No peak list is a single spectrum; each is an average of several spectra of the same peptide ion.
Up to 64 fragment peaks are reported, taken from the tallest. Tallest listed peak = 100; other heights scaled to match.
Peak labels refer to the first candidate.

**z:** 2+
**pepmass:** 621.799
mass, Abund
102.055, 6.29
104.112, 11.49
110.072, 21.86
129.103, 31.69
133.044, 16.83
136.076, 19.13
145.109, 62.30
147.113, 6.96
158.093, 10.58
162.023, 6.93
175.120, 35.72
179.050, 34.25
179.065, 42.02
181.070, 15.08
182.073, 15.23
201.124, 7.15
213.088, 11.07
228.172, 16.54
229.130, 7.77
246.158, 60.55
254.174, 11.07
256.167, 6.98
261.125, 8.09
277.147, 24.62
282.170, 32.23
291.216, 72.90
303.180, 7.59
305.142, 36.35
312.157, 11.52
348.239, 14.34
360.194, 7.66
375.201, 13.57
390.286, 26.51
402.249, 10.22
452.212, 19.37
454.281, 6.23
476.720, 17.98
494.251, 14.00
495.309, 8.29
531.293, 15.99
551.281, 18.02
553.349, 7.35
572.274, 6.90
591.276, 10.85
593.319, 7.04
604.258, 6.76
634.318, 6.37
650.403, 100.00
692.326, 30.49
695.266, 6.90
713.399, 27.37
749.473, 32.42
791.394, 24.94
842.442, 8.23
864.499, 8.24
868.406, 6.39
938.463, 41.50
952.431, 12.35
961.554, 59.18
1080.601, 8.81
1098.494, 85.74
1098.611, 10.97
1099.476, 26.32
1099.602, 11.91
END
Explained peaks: y1 at 175.12; y2 at 246.16; y3 at 375.20; y5 at 591.28; y6 at 692.33; y7 at 791.39; y8 at 938.46; b1 at 305.14; b2 at 452.21; b3 at 551.28; b6 at 868.41; y1-NH3 at 158.09; y2-NH3 at 229.13; b4-H2O at 634.32; a1 at 277.15; immonium E at 102.06; immonium C(cam) at 133.04; whole tag at 145.11
Assignment: [iTRAQ4plex]-C[Carbamidomethyl]FVTSEEAR 99%
Theoretical neutral mass: 1241.5832 Da
Matched intensity: 32%
Bond coverage: 7 of 8
Order not fixed by the main ion series: S5-E6

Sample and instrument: The sample is from Plasmodium falciparum. Ions fragmented via HCD.